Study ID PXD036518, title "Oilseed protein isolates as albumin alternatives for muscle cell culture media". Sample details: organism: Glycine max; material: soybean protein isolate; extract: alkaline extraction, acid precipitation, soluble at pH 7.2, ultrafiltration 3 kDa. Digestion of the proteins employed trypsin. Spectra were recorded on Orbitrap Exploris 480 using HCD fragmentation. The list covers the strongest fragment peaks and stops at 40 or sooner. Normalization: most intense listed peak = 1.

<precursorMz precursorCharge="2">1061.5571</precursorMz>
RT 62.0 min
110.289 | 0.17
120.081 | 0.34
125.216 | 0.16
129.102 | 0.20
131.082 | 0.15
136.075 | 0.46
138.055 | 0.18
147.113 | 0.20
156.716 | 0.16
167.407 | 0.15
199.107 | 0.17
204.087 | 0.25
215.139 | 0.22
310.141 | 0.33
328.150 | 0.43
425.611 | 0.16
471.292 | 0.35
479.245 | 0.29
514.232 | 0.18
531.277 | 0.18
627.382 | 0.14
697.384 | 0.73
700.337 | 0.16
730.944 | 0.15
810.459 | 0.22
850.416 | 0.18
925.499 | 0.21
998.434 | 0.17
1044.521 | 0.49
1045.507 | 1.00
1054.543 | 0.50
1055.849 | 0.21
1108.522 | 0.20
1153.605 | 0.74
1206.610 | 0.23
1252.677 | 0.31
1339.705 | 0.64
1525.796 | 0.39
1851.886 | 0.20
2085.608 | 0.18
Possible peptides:
- VGIPTEWSVVEDLPEGPAVK 99%
Mods: none | Elemental formula: C97H152N22O31 | Calculated monoisotopic mass: 2121.0994 Da | Backbone bonds with an ion: 10 of 19 | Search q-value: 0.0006 | Measured neutral mass: 2121.100 Da | Specificity: one end was not made by the enzyme | Stretches of unproven order: V1-E6, P14-E15, G16-V19
Annotated peaks:
110.289 | 0.17 ?
120.081 | 0.34 ?
125.216 | 0.16 ?
129.102 | 0.20 a2
131.082 | 0.15 ?
136.075 | 0.46 ?
138.055 | 0.18 ?
147.113 | 0.20 y1
156.716 | 0.16 ?
167.407 | 0.15 ?
199.107 | 0.17 ?
204.087 | 0.25 ?
215.139 | 0.22 ?
310.141 | 0.33 int(PTE-H2O)
328.150 | 0.43 int(PTE)
425.611 | 0.16 ?
471.292 | 0.35 y5
479.245 | 0.29 ?
514.232 | 0.18 int(PTEW)
531.277 | 0.18 ?
627.382 | 0.14 ?
697.384 | 0.73 y7
700.337 | 0.16 ?
730.944 | 0.15 ?
810.459 | 0.22 y8
850.416 | 0.18 ?
925.499 | 0.21 y9
998.434 | 0.17 ?
1044.521 | 0.49 ?
1045.507 | 1.00 ?
1054.543 | 0.50 y10
1055.849 | 0.21 ?
1108.522 | 0.20 ?
1153.605 | 0.74 y11
1206.610 | 0.23 ?
1252.677 | 0.31 y12
1339.705 | 0.64 y13
1525.796 | 0.39 y14
1851.886 | 0.20 ?
2085.608 | 0.18 ?